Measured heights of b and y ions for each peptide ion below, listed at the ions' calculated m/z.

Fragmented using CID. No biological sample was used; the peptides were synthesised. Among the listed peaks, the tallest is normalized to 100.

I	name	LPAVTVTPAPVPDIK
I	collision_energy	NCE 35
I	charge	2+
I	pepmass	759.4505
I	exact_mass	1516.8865
│ m/z │ intensidad [%] │ asignación │
│ 260.197 │ 9 │ y2 │
│ 282.181 │ 5 │ b3 │
│ 370.221 │ 1 │ y7++ │
│ 375.224 │ 1 │ y3 │
│ 381.250 │ 12 │ b4 │
│ 418.747 │ 1 │ y8++ │
│ 469.271 │ 2 │ y9++ │
│ 472.277 │ 44 │ y4 │
│ 482.297 │ 9 │ b5 │
│ 569.329 │ 5 │ y11++ │
│ 571.345 │ 2 │ y5 │
│ 581.366 │ 24 │ b6 │
│ 618.864 │ 2 │ y12++ │
│ 654.382 │ 3 │ y13++ │
│ 668.398 │ 17 │ y6 │
│ 682.413 │ 23 │ b7 │
│ 702.909 │ 11 │ y14++ │
│ 739.435 │ 4 │ y7 │
│ 779.466 │ 1 │ b8 │
│ 836.488 │ 100 │ y8 │
│ 850.503 │ 8 │ b9 │
│ 937.535 │ 81 │ y9 │
│ 947.556 │ 2 │ b10 │
│ 1036.604 │ 29 │ y10 │
│ 1046.625 │ 41 │ b11 │
│ 1137.651 │ 54 │ y11 │
│ 1143.677 │ 1 │ b12 │
│ 1236.720 │ 9 │ y12 │
│ 1258.704 │ 17 │ b13 │
│ 1307.757 │ 6 │ y13 │
│ 1371.788 │ 7 │ b14 │
│ 1404.810 │ 1 │ y14 │

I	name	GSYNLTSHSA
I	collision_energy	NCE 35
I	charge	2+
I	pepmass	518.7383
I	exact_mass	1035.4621
│ m/z │ intensidad [%] │ asignación │
│ 177.087 │ 6 │ y2 │
│ 308.124 │ 3 │ b3 │
│ 308.158 │ 3 │ y6++ │
│ 314.146 │ 10 │ y3 │
│ 365.180 │ 1 │ y7++ │
│ 401.178 │ 35 │ y4 │
│ 422.167 │ 10 │ b4 │
│ 430.698 │ 4 │ b8++ │
│ 446.712 │ 44 │ y8++ │
│ 474.215 │ 21 │ b9++ │
│ 490.228 │ 17 │ y9++ │
│ 502.226 │ 100 │ y5 │
│ 535.251 │ 33 │ b5 │
│ 615.310 │ 23 │ y6 │
│ 636.299 │ 15 │ b6 │
│ 723.331 │ 4 │ b7 │
│ 729.353 │ 32 │ y7 │
│ 860.390 │ 22 │ b8 │
│ 892.416 │ 8 │ y8 │
│ 947.422 │ 2 │ b9 │

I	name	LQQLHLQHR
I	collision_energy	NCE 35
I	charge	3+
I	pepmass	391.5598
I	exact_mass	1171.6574
│ m/z │ intensidad [%] │ asignación │
│ 156.593 │ 1 │ y2++ │
│ 175.119 │ 4 │ y1 │
│ 220.622 │ 1 │ y3++ │
│ 242.150 │ 31 │ b2 │
│ 277.164 │ 7 │ y4++ │
│ 310.679 │ 5 │ b5++ │
│ 312.178 │ 4 │ y2 │
│ 345.693 │ 18 │ y5++ │
│ 367.221 │ 2 │ b6++ │
│ 370.208 │ 5 │ b3 │
│ 402.235 │ 20 │ y6++ │
│ 431.251 │ 1 │ b7++ │
│ 440.236 │ 7 │ y3 │
│ 466.265 │ 100 │ y7++ │
│ 483.293 │ 2 │ b4 │
│ 499.780 │ 6 │ b8++ │
│ 530.294 │ 44 │ y8++ │
│ 553.320 │ 7 │ y4 │
│ 620.352 │ 3 │ b5 │
│ 690.379 │ 2 │ y5 │
│ 733.436 │ 1 │ b6 │
│ 803.464 │ 1 │ y6 │
│ 861.494 │ 1 │ b7 │